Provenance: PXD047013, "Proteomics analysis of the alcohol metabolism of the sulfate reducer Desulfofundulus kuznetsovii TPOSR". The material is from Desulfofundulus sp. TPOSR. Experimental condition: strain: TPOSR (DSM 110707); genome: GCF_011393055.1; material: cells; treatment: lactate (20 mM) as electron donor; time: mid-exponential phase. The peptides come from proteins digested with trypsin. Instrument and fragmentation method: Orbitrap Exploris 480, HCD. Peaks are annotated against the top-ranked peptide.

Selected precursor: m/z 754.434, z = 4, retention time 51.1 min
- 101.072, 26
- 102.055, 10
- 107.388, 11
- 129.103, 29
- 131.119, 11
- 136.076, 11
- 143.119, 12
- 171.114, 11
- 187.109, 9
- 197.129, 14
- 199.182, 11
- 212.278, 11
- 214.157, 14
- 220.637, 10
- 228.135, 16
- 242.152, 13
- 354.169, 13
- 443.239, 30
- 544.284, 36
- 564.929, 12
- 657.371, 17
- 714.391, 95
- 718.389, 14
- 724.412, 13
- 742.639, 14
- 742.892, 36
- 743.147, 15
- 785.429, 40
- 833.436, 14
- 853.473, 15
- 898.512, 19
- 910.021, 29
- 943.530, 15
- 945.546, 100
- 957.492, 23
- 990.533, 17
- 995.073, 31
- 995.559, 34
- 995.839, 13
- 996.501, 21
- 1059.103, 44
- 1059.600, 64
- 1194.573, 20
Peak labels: imm Q at 101.072, imm E at 102.055, int(LG-CO) at 143.119, int(LG) at 171.114, int(QL-CO) at 214.157, int(VQ) at 228.135, int(QL) at 242.152, y4 at 443.239, y5 at 544.284, y6 at 657.371, y7 at 714.391, y8 at 785.429, b16++ at 853.473, y9 at 898.512, b17++ at 910.021, b18++ at 945.546, b19++ at 995.073, y19-NH3++ at 995.559, b20++ at 1059.103, b20++ isotope at 1059.600
Peptide call: LDSLIKPPGSLGRLEELAVQLAGITGNPR
Certainty: 0.90
Intensity explained: 65%
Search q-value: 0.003
Protein match: Nicotinate-nucleotide--dimethylbenzimidazole phosphoribosyltransferase (cobT, A0A1M6EZJ1)
Residues: 25-53